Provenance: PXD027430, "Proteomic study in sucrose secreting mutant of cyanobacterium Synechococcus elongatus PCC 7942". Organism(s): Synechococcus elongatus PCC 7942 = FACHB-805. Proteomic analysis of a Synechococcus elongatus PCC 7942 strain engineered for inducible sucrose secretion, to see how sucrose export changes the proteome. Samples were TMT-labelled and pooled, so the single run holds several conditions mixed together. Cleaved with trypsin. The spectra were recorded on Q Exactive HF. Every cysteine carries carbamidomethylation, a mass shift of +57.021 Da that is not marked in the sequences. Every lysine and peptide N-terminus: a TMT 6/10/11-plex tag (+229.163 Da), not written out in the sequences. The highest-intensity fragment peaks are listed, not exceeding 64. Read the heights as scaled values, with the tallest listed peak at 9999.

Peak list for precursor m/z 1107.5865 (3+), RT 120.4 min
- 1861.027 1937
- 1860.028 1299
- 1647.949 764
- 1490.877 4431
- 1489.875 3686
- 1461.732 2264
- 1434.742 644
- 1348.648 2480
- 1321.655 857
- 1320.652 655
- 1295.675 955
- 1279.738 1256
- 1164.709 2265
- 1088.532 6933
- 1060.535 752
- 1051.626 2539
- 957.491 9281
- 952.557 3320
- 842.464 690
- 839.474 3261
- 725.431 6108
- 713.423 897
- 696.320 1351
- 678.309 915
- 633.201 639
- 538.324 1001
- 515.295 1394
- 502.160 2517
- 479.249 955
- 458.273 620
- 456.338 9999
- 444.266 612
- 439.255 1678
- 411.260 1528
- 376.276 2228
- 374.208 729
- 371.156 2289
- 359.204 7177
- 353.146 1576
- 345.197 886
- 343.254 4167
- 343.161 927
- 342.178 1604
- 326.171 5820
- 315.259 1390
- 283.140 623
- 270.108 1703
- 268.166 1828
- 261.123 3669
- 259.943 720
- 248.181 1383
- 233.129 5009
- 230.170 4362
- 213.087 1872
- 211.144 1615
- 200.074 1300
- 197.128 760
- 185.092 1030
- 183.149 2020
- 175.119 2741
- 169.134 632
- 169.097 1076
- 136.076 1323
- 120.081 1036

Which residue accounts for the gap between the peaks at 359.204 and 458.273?
Gap: 99.069 | Match: valine (V) | Residue mass: 99.068

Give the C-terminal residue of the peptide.
R, arginine.

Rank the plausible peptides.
{"ILPCEDMPYLPDGTPLDIVLNPLGVPSR": "secure"}

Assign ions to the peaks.
- 456.338: b2
- 957.491: b6
- 359.204: y3
- 1088.532: b7
- 725.431: y7
- 326.171: int LPD
- 233.129: int PY-CO
- 1490.877: y14 iso1
- 230.170: cleaved tag
- 343.254: b1
- 1489.875: y14
- 261.123: int PY
- 952.557: y9
- 839.474: y8
- 175.119: y1
- 1051.626: y10
- 502.160: int PCED
- 1348.648: b9
- 371.156: int PDGT
- 1164.709: y11
- 1461.732: b10
- 183.149: int LP-CO
- 1861.027: y18 iso1
- 213.087: int PD
- 268.166: int PLG
- 270.108: int PDG
- 439.255: int PLDI
- 211.144: int LP
- 342.178: y3-NH3
- 515.295: y5
- 315.259: a1
- 136.076: imm. Y
- 1860.028: y18
- 1279.738: y12
- 185.092: int PS
- 538.324: int PLDIV
- 1295.675: y24-H2O(2+)
- 713.423: b4
- 1321.655: a9 iso1
- 1647.949: y16
- 197.128: int VP
- 1060.535: a7
- 374.208: int PYL
- 842.464: b5
- 1320.652: a9
- 633.201: int PCEDM
- 169.134: int VP-CO
- 458.273: y4

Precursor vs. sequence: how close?
The mass error is -0.7 ppm, as the calculated m/z is 1107.5872.

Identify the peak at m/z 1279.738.
The peak at m/z 1279.738 is y12: the last 12 residues (DIVLNPLGVPSR), charge 1+.

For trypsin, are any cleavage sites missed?
Zero missed sites.

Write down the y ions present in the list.
y1, y3, y4, y5, y7, y8, y9, y10, y11, y12, y14, y16 and y18.